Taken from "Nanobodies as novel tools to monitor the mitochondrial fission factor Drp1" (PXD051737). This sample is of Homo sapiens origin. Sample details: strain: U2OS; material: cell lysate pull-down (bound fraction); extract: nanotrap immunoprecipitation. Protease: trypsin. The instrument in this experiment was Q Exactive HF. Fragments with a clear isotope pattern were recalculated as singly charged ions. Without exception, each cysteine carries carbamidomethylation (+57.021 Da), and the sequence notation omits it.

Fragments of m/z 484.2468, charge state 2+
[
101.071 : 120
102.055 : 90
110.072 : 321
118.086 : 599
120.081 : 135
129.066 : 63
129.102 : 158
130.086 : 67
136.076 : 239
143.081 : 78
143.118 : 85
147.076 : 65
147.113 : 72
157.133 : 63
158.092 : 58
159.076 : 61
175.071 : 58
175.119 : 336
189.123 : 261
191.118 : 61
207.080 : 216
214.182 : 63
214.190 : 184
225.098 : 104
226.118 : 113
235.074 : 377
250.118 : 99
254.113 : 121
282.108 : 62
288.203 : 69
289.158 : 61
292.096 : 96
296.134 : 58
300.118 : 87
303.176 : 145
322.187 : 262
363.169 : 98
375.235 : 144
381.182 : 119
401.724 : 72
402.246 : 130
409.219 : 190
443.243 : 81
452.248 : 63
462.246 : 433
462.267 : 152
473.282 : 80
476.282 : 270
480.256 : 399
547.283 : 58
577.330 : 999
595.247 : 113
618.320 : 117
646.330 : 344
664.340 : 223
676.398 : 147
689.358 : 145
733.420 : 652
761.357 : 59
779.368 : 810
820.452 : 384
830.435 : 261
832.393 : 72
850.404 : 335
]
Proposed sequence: M[Oxidation]SGVTTSLR
How sure: 99%
Modified residues: oxidation on M1
Share of listed intensity explained: 32%
Backbone bonds with an ion: 8 of 8
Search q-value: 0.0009
Stretches of unproven order: none
Fragment ions:
158.092  y1-NH3+
175.119  y1+
207.080  a2+
235.074  b2+
288.203  y2+
292.096  b3+
375.235  y3+
401.724  y8-H2O++
452.248  parent-CH4SO++
476.282  y4+
577.330  y5+
676.398  y6+
733.420  y7+
820.452  y8+